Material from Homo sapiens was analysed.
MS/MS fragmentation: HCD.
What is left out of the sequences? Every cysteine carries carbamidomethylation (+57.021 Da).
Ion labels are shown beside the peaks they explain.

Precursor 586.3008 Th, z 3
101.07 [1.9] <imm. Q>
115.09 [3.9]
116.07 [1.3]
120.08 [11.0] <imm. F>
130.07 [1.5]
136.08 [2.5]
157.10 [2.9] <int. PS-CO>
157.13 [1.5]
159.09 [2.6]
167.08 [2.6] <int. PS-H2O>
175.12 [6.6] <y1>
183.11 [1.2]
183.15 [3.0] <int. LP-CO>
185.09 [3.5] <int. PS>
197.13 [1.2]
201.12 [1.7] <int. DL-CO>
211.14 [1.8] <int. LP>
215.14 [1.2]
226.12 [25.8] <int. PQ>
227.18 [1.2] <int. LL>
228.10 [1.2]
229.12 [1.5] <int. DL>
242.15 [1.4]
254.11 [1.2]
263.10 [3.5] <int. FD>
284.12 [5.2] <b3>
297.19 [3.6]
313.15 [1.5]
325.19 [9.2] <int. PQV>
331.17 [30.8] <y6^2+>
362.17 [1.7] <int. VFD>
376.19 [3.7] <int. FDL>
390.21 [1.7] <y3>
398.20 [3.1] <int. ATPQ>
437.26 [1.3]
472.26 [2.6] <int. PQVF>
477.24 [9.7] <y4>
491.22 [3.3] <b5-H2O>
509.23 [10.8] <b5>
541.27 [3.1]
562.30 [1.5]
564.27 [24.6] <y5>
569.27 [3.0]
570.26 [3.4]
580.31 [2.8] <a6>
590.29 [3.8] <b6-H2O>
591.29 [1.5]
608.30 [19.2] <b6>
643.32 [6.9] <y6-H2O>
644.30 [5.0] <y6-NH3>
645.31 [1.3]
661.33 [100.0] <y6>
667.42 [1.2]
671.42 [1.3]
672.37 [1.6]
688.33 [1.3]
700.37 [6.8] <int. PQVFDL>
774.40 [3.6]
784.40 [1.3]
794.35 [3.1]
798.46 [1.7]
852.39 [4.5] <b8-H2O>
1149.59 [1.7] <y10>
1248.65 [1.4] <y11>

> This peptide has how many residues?
16 residues.

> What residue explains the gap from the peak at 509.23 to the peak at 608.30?
Spacing 99.07 -> valine (V), residue mass 99.07.

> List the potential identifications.
1) [Gln->pyro-Glu]-QATPQVFDLLPSSSQR - 0.99

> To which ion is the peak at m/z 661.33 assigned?
For m/z 661.33, the assignment is y6: the last 6 residues (PSSSQR), charge 1+.

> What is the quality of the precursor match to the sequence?
From the calculated m/z, 586.3003, an error of +0.8 ppm follows.

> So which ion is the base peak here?
The m/z 661.33 peak is y6, meaning the last 6 residues (PSSSQR), charge 1+.

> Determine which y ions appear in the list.
y1, y3, y4, y5, y6, y10 and y11.